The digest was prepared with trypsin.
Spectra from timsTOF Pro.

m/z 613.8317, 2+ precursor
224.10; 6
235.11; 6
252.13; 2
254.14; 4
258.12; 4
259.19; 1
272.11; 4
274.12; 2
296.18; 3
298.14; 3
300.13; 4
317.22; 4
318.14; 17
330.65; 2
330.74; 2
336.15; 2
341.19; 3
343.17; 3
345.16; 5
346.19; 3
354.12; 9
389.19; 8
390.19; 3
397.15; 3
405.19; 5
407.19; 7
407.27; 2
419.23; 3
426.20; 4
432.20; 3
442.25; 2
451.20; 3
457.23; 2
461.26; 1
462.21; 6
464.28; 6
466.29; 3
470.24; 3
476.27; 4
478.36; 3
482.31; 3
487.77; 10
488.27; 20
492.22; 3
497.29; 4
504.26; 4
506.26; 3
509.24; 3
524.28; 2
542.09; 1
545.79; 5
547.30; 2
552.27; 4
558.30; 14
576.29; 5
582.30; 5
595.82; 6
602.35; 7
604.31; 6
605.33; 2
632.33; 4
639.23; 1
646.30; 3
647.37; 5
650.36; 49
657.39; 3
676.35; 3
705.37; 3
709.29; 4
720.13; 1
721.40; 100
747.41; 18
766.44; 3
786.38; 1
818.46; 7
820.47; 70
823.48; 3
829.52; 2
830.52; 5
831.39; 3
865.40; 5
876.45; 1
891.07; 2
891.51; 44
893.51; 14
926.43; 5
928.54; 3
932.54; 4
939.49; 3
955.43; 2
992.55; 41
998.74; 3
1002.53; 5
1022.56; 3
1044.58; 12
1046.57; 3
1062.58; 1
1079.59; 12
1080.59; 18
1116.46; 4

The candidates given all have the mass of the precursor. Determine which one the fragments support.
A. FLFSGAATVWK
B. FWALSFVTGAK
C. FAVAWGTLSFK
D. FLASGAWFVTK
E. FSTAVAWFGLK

The answer is FSTAVAWFGLK, option E. Counting the matched b and y ions gives 1 for A, 3 for B, 2 for C, 2 for D and 12 for E.

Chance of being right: 0.99
Fragment ions: y3 at 317.22 | y4 at 464.28 | y5 at 650.36 | y6 at 721.40 | y7 at 820.47 | y8 at 891.51 | y9 at 992.55 | y10 at 1079.59 | b2 at 235.11 | b3 at 336.15 | b4 at 407.19 | b5 at 506.26 | y9-H2O++ at 487.77 | y9-NH3++ at 488.27 | y10-NH3 at 1062.58 | b3-H2O at 318.14 | b4-H2O at 389.19 | int. AW at 258.12 | int. AWF at 405.19 | int. AWFG at 462.21 | int. VAWF at 504.26